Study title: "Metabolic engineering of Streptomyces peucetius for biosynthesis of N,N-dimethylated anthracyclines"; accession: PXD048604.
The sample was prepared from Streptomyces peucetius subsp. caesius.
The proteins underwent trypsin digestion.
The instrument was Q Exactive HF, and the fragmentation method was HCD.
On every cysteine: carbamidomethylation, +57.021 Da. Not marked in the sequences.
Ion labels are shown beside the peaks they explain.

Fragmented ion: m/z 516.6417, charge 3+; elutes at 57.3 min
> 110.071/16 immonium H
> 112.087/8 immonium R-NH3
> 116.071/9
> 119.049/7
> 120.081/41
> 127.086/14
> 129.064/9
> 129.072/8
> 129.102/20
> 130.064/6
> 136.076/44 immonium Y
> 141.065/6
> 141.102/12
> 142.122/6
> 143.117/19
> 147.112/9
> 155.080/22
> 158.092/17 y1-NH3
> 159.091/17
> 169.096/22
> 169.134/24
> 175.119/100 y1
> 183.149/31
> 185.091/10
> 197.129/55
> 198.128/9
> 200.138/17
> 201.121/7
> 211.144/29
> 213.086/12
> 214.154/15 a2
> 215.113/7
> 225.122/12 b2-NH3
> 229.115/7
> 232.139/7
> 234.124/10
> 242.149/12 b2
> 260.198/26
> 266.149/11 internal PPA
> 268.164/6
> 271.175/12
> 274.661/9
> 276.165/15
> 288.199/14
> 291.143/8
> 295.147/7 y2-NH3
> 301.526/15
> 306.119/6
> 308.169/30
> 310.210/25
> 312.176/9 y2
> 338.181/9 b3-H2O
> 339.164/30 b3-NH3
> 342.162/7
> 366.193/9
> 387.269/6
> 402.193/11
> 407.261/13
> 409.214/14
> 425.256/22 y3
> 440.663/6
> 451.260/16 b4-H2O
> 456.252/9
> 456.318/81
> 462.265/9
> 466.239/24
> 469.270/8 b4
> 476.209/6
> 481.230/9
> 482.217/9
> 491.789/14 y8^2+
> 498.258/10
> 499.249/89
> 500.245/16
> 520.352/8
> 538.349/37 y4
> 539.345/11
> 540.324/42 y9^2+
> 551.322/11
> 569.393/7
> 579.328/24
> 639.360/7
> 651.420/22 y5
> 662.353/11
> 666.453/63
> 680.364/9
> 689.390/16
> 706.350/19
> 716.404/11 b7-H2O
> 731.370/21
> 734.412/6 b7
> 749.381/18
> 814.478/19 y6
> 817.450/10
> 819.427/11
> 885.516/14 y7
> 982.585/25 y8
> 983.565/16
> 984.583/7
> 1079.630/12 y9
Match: QLNLPPAYLLIHR
Estimated confidence: 0.99
Mods: none; Molecular formula: C73H118N20O17; Monoisotopic mass: 1546.8984 Da; Precursor error: +3.2 ppm; Share of listed intensity explained: 31%; Bond coverage: 10 of 12; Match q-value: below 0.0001; Precursor neutral mass: 1546.903 Da; Stretches of unproven order: Q1-L2, N3-L4